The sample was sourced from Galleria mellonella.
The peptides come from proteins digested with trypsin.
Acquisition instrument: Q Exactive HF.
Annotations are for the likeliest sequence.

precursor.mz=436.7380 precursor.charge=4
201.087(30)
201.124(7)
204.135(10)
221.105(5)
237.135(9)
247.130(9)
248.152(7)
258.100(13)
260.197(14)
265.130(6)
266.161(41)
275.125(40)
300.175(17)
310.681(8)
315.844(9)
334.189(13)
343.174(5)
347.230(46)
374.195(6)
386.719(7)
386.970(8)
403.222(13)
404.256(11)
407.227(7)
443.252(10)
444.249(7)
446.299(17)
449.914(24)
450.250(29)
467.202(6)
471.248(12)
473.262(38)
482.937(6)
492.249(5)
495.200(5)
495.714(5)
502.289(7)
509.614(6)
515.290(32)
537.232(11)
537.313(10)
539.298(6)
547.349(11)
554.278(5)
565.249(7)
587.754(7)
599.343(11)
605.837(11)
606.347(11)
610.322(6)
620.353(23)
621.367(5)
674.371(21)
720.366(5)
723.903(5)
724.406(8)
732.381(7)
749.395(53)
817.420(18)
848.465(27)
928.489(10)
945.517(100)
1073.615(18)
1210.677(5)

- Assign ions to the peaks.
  {"y8": 945.517, "y6": 749.395, "int. HK": 266.161, "int. HH": 275.125, "y8²⁺": 473.262, "y13³⁺": 515.290, "b2": 201.087, "y11³⁺ iso1": 450.250, "y7": 848.465, "y11³⁺": 449.914, "y5": 620.353, "y11²⁺": 674.371, "y9": 1073.615, "int. HHK": 403.222, "int. PVH": 334.189, "int. PVHH": 471.248, "y10²⁺": 605.837, "int. PVHHK": 599.343, "y9²⁺": 537.313, "y8-NH3": 928.489, "int. HH-CO": 247.130, "int. VH": 237.135, "y8³⁺": 315.844, "y12²⁺ iso1": 724.406, "y13⁴⁺ iso1": 386.970, "y5²⁺": 310.681, "y13⁴⁺": 386.719, "y3": 407.227, "int. VHHK": 502.289, "y12³⁺": 482.937, "int. VHH": 374.195, "int. PVEGR": 539.298, "y12²⁺": 723.903, "int. EGR": 343.174, "b10-NH3²⁺": 554.278, "y10": 1210.677}

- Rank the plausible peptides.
  1) AEPVHHKPVEGRPYK	99%